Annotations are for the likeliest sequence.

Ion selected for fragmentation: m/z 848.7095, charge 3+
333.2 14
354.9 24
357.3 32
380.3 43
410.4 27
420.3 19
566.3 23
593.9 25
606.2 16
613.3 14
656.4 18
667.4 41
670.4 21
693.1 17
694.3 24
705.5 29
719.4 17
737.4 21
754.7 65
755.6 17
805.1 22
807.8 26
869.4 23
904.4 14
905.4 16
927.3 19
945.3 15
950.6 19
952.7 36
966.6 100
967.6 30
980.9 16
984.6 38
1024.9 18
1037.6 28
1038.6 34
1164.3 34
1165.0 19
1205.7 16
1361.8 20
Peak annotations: 869.4 is y8, 966.6 is y9, 1037.6 is y10, 694.3 is y13^2, 927.3 is y17^2, 984.6 is y18^2, 1164.3 is y21^2, 333.2 is b3, 952.7 is b17^2, 980.9 is b18^2, 357.3 is y3-NH3, 566.3 is y5-H2O, 737.4 is y7-NH3, 667.4 is b11-H2O^2, 754.7 is y7 or b13^2, 967.6 is y9 isotope
Best hit: C[+57.0215]GDDEDC[+57.0215]FTGH[+57.0215]GVAPDIGPIINK
Confidence: weak, 60%
Alternatives: C[+57.0215]GDDED[+57.0215]C[+57.0215]FTGHGVAPDIGPIINK [very weak, 5%]
The peaks do not settle the modification site.

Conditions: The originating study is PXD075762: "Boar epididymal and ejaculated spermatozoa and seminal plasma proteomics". The sample comes from Sus scrofa domesticus. The sample was digested using trypsin. Note that the data were acquired on LTQ Orbitrap Velos with CID fragmentation. Expect fragment mass errors of up to 0.5 m/z.